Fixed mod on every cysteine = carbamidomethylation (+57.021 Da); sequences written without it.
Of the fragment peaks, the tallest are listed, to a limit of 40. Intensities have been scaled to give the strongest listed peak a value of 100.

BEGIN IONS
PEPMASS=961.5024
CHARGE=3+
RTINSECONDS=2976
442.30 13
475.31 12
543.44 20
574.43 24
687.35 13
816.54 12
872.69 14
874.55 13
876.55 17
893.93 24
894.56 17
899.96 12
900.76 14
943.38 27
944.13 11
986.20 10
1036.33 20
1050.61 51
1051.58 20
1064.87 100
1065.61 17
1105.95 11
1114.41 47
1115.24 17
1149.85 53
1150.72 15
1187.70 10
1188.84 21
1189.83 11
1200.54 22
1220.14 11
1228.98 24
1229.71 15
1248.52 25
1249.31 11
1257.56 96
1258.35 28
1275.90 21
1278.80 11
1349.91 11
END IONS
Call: ALAIGGTAVGTGIN[+0.9840]AHPEFGELVSEEITK (prob. 65%)
Measured neutral mass: 2881.485 Da
Fragment matches: 986.20 = y18²⁺, 1036.33 = y19²⁺, 1064.87 = y20²⁺, 1114.41 = y21²⁺, 1149.85 = y22²⁺, 1200.54 = y23²⁺, 1228.98 = y24²⁺, 1257.56 = y25²⁺, 876.55 = y26³⁺, 1349.91 = y27²⁺, 816.54 = b18²⁺, 1220.14 = y24-H2O²⁺

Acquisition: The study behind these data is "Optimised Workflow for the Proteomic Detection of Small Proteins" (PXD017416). Organism(s): Bacillus subtilis subsp. subtilis str. 168. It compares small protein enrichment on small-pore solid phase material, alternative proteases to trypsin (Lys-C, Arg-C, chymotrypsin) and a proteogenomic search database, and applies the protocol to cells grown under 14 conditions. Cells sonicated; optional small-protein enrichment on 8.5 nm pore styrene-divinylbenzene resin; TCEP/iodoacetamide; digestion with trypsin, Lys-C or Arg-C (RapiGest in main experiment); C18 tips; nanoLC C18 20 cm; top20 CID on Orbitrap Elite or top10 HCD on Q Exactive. Sample conditions: strain: 168 trp+; material: cells (intracellular proteins); extract: Arg-C digest; method: LTQ Orbitrap Elite, CID. Protease for the digest: trypsin. Ions fragmented via CID. Fragment masses are of low resolution, good to about 0.5 m/z.